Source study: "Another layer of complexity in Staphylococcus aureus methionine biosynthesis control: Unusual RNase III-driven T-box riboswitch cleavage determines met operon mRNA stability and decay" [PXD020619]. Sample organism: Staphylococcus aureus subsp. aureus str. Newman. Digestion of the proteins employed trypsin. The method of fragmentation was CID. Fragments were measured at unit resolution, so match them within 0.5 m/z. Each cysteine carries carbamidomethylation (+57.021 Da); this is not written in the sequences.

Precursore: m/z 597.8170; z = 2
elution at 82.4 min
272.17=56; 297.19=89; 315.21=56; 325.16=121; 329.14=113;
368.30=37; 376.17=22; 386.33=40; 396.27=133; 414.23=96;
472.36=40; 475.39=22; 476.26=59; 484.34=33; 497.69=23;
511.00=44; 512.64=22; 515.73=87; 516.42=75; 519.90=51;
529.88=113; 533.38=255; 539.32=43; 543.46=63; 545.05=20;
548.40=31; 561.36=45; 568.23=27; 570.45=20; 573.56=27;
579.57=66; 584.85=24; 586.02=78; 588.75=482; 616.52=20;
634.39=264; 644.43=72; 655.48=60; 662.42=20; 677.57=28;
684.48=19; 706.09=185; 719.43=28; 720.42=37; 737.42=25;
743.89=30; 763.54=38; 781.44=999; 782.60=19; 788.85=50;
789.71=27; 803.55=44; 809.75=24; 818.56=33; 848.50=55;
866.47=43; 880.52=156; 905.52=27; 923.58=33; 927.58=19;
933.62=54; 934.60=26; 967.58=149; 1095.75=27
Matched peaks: 272.17 y(2), 297.19 b(4)-H2O, 315.21 b(4), 329.14 y(3), 386.33 a(5), 396.27 b(5)-H2O, 414.23 b(5), 476.26 y(4), 484.34 y(9)(2+), 519.90 y(10)(2+), 533.38 y(5), 548.40 y(11)(2+), 561.36 b(6), 588.75 prec-H2O(2+), 634.39 y(6), 644.43 b(7)-H2O, 662.42 b(7), 719.43 b(8), 781.44 y(7), 782.60 y(7) 13C, 848.50 b(9)-H2O, 866.47 b(9), 880.52 y(8), 905.52 b(10)-H2O, 923.58 b(10), 967.58 y(9)
Shortlist: {"VGASVFTGFGPR": 0.99}
Explained intensity: 66%
Bond coverage: 10 of 11
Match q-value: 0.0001
Taxon: Staphylococcus aureus
Neutral mass: 1193.619 Da